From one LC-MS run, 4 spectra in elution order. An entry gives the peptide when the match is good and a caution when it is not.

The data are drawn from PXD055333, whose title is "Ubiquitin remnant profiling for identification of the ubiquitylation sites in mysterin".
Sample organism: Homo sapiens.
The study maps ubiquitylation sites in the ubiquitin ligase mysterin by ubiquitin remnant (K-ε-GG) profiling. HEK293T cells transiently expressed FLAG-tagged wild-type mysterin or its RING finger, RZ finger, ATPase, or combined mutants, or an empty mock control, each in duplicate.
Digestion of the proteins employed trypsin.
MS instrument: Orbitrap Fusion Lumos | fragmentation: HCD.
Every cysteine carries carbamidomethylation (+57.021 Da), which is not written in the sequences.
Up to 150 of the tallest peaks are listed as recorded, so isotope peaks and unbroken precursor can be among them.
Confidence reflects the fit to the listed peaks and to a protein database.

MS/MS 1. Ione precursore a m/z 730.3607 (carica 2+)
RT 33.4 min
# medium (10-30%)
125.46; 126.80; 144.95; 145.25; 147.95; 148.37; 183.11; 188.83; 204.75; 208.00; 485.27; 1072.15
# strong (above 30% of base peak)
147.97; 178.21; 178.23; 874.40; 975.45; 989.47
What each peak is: [(874.40, "y(8)"), (975.45, "y(9)"), (485.27, "b(3)")]
Likeliest peptide: ELK[GG]TDSSPNQAR (prob. 0.60)
Observed mass: 1458.707 Da

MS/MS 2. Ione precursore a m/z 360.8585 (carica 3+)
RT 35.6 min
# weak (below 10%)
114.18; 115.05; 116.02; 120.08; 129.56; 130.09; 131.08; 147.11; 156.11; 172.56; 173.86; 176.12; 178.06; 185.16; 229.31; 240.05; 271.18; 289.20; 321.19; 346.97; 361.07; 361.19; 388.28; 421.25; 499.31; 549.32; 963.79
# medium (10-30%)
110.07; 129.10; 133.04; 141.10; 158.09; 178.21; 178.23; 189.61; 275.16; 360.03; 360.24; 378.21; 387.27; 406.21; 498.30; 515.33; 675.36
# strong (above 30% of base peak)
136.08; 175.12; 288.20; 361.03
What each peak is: [(175.12, "y(1)"), (288.20, "y(2)"), (387.27, "y(3)"), (515.33, "y(4)"), (675.36, "y(5)"), (406.21, "b(2)"), (158.09, "y(1)-NH3"), (271.18, "y(2)-NH3"), (498.30, "y(4)-NH3"), (378.21, "a(2)"), (133.04, "immonium C(cam)"), (136.08, "immonium Y"), (176.12, "y(1) iso1"), (289.20, "y(2) iso1"), (388.28, "y(3) iso1"), (499.31, "y(4)-NH3 iso1")]
Likeliest peptide: K[GG]YCQVIR (prob. 0.99)
Monoisotopic mass: 1079.5546 Da; Mass error: -0.9 ppm; Bond coverage: 5 of 6; Source protein: Large ribosomal subunit protein uL3 (RPL3, P39023); Observed mass: 1079.554 Da

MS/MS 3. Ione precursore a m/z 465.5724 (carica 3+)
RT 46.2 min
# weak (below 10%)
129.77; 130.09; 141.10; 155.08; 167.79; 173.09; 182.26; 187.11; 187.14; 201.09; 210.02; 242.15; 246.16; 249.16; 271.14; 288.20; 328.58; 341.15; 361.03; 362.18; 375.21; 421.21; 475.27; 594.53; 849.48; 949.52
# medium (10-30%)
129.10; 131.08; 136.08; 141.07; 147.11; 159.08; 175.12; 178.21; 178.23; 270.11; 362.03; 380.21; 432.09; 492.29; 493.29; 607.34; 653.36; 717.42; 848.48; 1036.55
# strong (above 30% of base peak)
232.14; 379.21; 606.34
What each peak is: [(175.12, "y(1)"), (232.14, "y(2)"), (379.21, "y(3)"), (492.29, "y(4)"), (606.34, "y(5)"), (848.48, "y(6)"), (949.52, "y(7)"), (475.27, "y(7)++"), (1036.55, "y(8)"), (159.08, "b(2)"), (362.18, "y(3)-NH3"), (141.07, "b(2)-H2O"), (270.11, "b(3)-H2O"), (341.15, "b(4)-H2O"), (131.08, "a(2)"), (173.09, "internal EA-CO"), (201.09, "internal EA"), (380.21, "y(3) iso1"), (493.29, "y(4) iso1"), (607.34, "y(5) iso1"), (849.48, "y(6) iso1")]
Likeliest peptide: GTEASTK[GG]NIFGR (prob. 0.99)
Monoisotopic mass: 1393.6950 Da; Mass error: +0.3 ppm; Bond coverage: 9 of 11; Source protein: CDK5 regulatory subunit-associated protein 3 (CDK5RAP3, Q96JB5); Observed mass: 1393.695 Da

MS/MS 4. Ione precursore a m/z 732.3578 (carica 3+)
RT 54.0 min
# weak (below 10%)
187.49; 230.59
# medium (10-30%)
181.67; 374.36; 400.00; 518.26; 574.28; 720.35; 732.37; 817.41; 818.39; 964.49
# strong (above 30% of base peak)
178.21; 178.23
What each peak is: [(518.26, "y(5)"), (817.41, "y(7)"), (964.49, "y(8)"), (818.39, "y(14)++")]
Likeliest peptide: KVFANPEDCVAFGK[GG]GENAK (prob. 0.55)
Observed mass: 2194.052 Da